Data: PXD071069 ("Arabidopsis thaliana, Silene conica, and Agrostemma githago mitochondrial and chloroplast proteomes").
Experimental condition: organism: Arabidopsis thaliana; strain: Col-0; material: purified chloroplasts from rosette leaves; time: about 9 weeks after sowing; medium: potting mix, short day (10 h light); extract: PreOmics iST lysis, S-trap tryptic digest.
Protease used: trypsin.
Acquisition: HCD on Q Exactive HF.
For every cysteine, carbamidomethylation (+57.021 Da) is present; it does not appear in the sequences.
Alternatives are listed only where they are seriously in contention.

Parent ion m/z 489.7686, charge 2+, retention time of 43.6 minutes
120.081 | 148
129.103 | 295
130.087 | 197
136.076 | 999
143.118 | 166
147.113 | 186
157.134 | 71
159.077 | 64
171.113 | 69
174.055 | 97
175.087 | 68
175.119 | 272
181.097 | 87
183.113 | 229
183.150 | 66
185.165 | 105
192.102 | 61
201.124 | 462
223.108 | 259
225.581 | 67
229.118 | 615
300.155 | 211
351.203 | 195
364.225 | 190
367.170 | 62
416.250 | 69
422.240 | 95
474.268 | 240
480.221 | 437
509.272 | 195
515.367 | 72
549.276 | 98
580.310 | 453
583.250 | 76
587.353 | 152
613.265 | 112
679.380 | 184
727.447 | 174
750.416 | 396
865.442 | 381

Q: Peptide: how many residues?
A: Its length is 10 residues.

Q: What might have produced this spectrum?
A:
1) IDAVASAGFK | 99%

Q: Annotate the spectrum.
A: 147.113 = y1 +K; 351.203 = y3 +GF; 422.240 = y4 +A; 509.272 = y5 +S; 580.310 = y6 +A; 679.380 = y7 +V; 750.416 = y8 +A; 865.442 = y9 +D; 229.118 = b2 +ID; 300.155 = b3 +A; 129.103 = y1-H2O; 130.087 = y1-NH3; 201.124 = a2; 143.118 = internal AV-CO; 159.077 = internal AS; 171.113 = internal AV; 120.081 = immonium F

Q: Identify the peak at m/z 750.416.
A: The identity of the m/z 750.416 peak is y8: the last 8 residues (AVASAGFK), charge 1+.

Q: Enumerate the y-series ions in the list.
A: y1, y3, y4, y5, y6, y7, y8 and y9.

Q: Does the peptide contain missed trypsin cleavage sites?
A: No.

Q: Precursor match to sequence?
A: Calculated m/z: 489.7664; error: +4.5 ppm.